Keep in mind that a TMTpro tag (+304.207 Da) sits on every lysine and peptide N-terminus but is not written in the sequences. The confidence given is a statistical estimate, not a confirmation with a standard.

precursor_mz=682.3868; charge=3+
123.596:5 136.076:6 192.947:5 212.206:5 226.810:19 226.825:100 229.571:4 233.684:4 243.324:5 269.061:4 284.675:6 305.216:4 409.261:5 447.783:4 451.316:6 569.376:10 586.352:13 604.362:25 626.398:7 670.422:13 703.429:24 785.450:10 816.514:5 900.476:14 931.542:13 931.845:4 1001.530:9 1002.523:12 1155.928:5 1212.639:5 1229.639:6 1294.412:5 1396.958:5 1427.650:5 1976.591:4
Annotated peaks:
y5 569.38
y6 +T 670.42
y7 +D 785.45
y8 +D 900.48
y9 +T 1001.53
y11 +DL 1229.64
b3 +PTT 604.36
b4 +V 703.43
b5 +I 816.51
b6 +D 931.54
b3-H2O 586.35
intact tag 305.22
Assignment: PTTVIDLTDDTPVVVR (99%)
Mods: only the fixed ones
Calculated mass: 2044.1377 Da
Precursor mass error: +0.4 ppm

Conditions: The enzyme used for digestion was trypsin. The mass spectrometer was Orbitrap Fusion Lumos.